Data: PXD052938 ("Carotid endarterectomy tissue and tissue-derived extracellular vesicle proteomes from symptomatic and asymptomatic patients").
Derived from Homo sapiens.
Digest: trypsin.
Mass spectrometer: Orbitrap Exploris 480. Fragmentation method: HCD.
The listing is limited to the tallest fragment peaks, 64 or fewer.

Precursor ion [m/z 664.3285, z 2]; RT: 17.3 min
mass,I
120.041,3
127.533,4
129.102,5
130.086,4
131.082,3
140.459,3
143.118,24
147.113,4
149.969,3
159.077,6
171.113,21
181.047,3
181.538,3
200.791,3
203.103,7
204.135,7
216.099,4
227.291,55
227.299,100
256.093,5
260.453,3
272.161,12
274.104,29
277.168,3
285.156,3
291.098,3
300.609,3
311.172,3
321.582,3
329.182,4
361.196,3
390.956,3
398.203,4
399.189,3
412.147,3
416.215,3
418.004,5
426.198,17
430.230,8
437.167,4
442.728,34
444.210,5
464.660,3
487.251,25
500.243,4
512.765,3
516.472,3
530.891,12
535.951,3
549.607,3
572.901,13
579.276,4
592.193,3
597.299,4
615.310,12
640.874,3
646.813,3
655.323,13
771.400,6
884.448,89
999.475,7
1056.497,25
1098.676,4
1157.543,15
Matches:
1) GLTGSPGSPGPDGKT | 60%
Measured neutral mass: 1326.642 Da
Fragment annotation:
y11 999.48
y11++ 500.24
y12 1056.50
y13 1157.54
y13++ 579.28
b2 171.11
b3 272.16
b4 329.18
b5 416.22
y9-H2O++ 399.19
b4-H2O 311.17
b5-H2O 398.20
a2 143.12
precursor-H2O++ 655.32